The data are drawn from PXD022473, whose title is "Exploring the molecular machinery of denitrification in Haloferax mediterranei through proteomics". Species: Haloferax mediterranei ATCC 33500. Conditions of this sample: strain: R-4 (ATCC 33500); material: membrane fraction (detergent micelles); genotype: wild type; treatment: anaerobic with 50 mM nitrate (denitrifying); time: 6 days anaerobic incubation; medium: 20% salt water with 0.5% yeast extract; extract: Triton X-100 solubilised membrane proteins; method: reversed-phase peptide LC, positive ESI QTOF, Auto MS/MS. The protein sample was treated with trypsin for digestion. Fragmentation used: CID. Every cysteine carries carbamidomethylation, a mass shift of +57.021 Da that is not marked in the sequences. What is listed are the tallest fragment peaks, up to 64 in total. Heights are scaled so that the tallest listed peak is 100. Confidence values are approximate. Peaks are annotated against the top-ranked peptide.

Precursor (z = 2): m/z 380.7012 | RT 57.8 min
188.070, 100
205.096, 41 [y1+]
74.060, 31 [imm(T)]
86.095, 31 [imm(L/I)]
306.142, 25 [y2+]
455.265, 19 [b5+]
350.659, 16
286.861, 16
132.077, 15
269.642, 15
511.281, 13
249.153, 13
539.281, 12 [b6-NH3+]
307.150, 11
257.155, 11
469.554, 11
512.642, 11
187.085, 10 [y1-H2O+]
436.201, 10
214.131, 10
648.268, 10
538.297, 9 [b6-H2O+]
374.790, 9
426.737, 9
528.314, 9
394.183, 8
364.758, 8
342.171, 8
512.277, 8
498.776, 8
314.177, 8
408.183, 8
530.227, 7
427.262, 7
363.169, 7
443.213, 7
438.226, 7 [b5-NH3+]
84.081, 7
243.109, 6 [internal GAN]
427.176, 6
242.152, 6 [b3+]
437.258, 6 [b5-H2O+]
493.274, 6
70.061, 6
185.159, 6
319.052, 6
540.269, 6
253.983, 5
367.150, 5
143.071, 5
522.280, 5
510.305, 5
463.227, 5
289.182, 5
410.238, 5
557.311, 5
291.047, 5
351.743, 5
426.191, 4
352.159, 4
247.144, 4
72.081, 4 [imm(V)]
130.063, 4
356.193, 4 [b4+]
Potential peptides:
* LGANVTW: 90%
Chemical formula: C35H53N9O10; Error: -4.8 ppm; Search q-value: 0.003; From protein: Large ribosomal subunit protein uL13 (rpl13P, I3R8A4); Protein's organism: Haloferax mediterranei; Order not shown by the fragments: L1-A3